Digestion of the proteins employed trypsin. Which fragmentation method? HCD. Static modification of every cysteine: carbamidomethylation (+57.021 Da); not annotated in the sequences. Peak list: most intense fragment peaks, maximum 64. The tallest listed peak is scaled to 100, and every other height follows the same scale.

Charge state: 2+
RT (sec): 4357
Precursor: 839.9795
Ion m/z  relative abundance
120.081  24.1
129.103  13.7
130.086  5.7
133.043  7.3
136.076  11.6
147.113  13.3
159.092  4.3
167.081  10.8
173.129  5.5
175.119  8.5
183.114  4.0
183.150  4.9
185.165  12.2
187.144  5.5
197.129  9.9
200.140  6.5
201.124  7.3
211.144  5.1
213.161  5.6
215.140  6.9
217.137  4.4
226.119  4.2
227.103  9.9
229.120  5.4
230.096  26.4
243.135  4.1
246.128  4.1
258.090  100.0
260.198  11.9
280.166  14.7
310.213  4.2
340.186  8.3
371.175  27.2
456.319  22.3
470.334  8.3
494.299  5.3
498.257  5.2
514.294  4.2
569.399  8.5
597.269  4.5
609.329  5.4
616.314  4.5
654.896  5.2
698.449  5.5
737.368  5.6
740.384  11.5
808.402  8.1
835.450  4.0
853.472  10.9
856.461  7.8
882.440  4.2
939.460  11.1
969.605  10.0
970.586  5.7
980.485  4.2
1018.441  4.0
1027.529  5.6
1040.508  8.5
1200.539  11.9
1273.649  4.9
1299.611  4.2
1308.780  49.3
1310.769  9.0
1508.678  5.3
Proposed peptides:
- PCIPELGTIELPVIK 0.99
Elemental formula: C77H131N17O22S | Mass error: +4.1 ppm | Cleavages seen: 9 of 14 | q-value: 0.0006 | Order taken from the database: P1-C2, P4-E5, G7-I9, P12-V13
Peak assignments:
y1: 147.11
y2: 260.20
y4: 456.32
y5: 569.40
y6: 698.45
y9: 969.61
y12: 1308.78
y12++: 654.90
b2: 258.09
b3: 371.18
b5: 597.27
y1-H2O: 129.10
y1-NH3: 130.09
a2: 230.10
int IP-CO: 183.15
int VI-CO: 185.17
int TI-CO: 187.14
int PV: 197.13
int IP: 211.14
int VI: 213.16
int TI: 215.14
int PE: 227.10
int EL: 243.14
int LPV: 310.21
int IPE: 340.19
int PELGT: 498.26
immonium C(cam): 133.04